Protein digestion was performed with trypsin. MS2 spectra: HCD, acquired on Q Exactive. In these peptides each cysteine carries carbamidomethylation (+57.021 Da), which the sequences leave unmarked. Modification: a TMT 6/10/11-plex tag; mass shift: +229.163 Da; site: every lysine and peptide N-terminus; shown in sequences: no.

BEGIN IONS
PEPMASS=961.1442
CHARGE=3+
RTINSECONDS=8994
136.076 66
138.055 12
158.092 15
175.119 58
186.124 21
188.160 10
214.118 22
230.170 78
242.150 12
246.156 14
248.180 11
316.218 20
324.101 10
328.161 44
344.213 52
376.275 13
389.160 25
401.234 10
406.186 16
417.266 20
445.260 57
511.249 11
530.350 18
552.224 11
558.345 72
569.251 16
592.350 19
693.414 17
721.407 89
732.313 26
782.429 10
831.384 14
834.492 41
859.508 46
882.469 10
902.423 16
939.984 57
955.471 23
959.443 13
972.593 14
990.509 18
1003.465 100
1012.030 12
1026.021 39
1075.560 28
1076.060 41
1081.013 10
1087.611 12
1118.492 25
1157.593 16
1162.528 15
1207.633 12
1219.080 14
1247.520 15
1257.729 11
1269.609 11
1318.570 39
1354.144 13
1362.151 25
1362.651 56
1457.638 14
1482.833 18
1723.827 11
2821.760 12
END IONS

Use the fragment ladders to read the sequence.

The precursor appears at m/z 961.1442 with charge 3+; its neutral mass is 2880.411 Da.

y-ion ladder, read starting at the C-terminus, from H2O plus a proton (19.018):
y1 175.119: +156.101 = R
y2 246.156: +71.037 = A
y3 406.186: +160.030 = C(+57.02)
y4 569.251: +163.065 = Y
y5 732.313: +163.062 = Y
y6 831.384: +99.071 = V
y7 902.423: +71.039 = A
y8 1003.465: +101.042 = T
y9 1118.492: +115.027 = D
y11 1318.570: +200.078 = a gap that could be A + E
Step from the last y ion to MH+: 1562.85 = an open gap

b ladder, starting at 1.007 for a proton, read from the N-terminus:
b1 344.213: +343.206 = N with the terminal +229.16
b2 445.260: +101.047 = T
b3 558.345: +113.085 = L/I
b4 721.407: +163.062 = Y
b5 834.492: +113.085 = L/I
b? 1207.633: +373.141 = an open gap

Across the two ladders, b 1207.633 to the complement of y 1318.570: 356.22 = an open gap

These steps get as far as NTLYL<373.141><356.22><200.078>DTAVYYCAR, leaving the gaps open. Mass does not tell L from I, so L stands for either.

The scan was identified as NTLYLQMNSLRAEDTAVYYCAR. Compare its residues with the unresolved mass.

- QMN: calculated 373.142, observed 373.141
- SLR: calculated 356.217, observed 356.22
- AE: calculated 200.080, observed 200.078
The peptide's calculated mass is 2880.410 Da.

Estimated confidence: almost certain, 99%
What each peak is: 136.076 (immonium Y); 158.092 (y1-NH3); 175.119 (y1); 230.170 (tag ion); 242.150 (internal LQ); 246.156 (y2); 316.218 (a1); 324.101 (internal YC); 344.213 (b1); 389.160 (y3-NH3); 406.186 (y3); 417.266 (a2); 445.260 (b2); 530.350 (a3); 552.224 (y4-NH3); 558.345 (b3); 569.251 (y4); 693.414 (a4); 721.407 (b4); 732.313 (y5); 782.429 (b11++); 831.384 (y6); 834.492 (b5); 882.469 (b13++); 902.423 (y7); 939.984 (b14++); 955.471 (p-NH3+++); 990.509 (b15++); 1003.465 (y8); 1026.021 (b16++); 1075.560 (b17++); 1076.060 (b17++ 13C); 1081.013 (y18++); 1118.492 (y9); 1207.633 (b8); 1219.080 (y20++); 1269.609 (y21++); 1318.570 (y11); 1354.144 (b21++); 1457.638 (y12-NH3)